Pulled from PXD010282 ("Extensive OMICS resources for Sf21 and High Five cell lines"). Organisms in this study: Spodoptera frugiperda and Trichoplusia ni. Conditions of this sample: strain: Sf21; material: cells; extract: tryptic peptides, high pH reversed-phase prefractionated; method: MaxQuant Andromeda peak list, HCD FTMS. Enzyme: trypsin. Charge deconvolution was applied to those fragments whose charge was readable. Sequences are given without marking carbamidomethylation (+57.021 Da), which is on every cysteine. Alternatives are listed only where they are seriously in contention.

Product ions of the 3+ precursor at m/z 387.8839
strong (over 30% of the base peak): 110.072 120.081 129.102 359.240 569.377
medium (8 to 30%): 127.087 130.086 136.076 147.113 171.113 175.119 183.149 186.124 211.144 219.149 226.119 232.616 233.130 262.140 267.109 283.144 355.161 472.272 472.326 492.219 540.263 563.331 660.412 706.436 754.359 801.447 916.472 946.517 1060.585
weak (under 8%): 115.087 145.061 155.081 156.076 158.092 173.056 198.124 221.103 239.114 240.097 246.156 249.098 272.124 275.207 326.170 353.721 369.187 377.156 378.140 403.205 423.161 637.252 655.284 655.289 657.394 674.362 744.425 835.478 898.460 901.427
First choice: TPQEHPLLAR
Estimated confidence: very high, 99%
Calculated mass: 1160.6302 Da; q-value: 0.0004; Neutral mass: 1160.630 Da; Order taken from the database: P2-Q3
Peak labels: 110.072 is imm. H; 158.092 is y(1)-NH3+; 171.113 is a(2)+; 175.119 is y(1)+; 246.156 is y(2)+; 353.721 is y(6)++; 355.161 is int. PQE; 359.240 is y(3)+; 472.326 is y(4)+; 492.219 is int. PQEH; 569.377 is y(5)+; 706.436 is y(6)+; 835.478 is y(7)+; 946.517 is y(8)-NH3+; 1060.585 is y(9)+